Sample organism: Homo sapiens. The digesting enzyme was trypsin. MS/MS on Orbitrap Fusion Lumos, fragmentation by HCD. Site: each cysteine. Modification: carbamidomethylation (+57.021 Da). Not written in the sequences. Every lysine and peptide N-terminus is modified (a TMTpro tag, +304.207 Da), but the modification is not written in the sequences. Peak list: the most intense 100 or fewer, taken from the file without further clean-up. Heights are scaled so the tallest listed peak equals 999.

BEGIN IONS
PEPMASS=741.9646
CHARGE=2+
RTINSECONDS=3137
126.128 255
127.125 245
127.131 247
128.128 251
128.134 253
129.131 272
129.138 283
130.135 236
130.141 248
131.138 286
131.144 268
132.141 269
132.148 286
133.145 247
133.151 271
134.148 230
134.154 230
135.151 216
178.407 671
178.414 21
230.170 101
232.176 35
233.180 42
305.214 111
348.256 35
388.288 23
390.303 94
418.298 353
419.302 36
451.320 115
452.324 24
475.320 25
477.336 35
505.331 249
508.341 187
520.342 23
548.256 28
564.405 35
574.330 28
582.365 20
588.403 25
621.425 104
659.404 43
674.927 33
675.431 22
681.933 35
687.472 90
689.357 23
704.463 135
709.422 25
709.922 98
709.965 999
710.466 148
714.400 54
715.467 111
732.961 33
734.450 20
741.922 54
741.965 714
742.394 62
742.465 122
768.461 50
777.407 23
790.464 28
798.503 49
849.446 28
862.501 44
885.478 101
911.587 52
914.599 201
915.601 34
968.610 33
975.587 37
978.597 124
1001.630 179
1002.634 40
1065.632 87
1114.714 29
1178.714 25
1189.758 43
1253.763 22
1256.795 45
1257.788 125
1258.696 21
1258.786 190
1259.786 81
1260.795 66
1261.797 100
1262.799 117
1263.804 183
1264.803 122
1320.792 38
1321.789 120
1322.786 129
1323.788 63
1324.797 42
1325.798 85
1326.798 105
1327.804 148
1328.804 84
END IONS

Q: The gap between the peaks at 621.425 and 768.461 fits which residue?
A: Observed difference: 147.036. Matching residue: methionine (M) with oxidation. Residue mass: 147.035.

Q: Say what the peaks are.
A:
m/z 451.320: y1
m/z 508.341: y2
m/z 621.425: y3
m/z 768.461: y4
m/z 978.597: y6
m/z 1065.632: y7
m/z 418.298: b1
m/z 505.331: b2
m/z 715.467: b4
m/z 862.501: b5
m/z 975.587: b6
m/z 704.463: y4-CH4SO
m/z 914.599: y6-CH4SO
m/z 1001.630: y7-CH4SO
m/z 798.503: b5-CH4SO
m/z 911.587: b6-CH4SO
m/z 968.610: b7-CH4SO
m/z 390.303: a1
m/z 477.336: a2
m/z 687.472: a4
m/z 709.965: precursor-CH4SO++
m/z 732.961: precursor-H2O++
m/z 741.965: precursor++
m/z 305.214: whole tag
m/z 126.128: reporter ion
m/z 127.125: reporter ion
m/z 127.131: reporter ion
m/z 128.128: reporter ion
m/z 128.134: reporter ion
m/z 129.131: reporter ion
m/z 129.138: reporter ion
m/z 130.135: reporter ion
m/z 130.141: reporter ion
m/z 131.138: reporter ion
m/z 131.144: reporter ion
m/z 132.141: reporter ion
m/z 132.148: reporter ion
m/z 133.145: reporter ion
m/z 133.151: reporter ion
m/z 134.148: reporter ion
m/z 134.154: reporter ion
m/z 135.151: reporter ion
m/z 419.302: b1 isotope
m/z 452.324: y1 isotope
m/z 710.466: precursor-CH4SO++ isotope
m/z 742.465: precursor++ isotope
m/z 915.601: y6-CH4SO isotope
m/z 1002.634: y7-CH4SO isotope

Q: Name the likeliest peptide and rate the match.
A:
  LSPIM(ox)LGK - 99%

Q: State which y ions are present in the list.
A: y1, y2, y3, y4, y6 and y7.

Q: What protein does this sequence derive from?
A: Desumoylating isopeptidase 1 (DESI1, Q6ICB0), residues 24 to 31.

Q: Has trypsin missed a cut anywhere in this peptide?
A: It has none.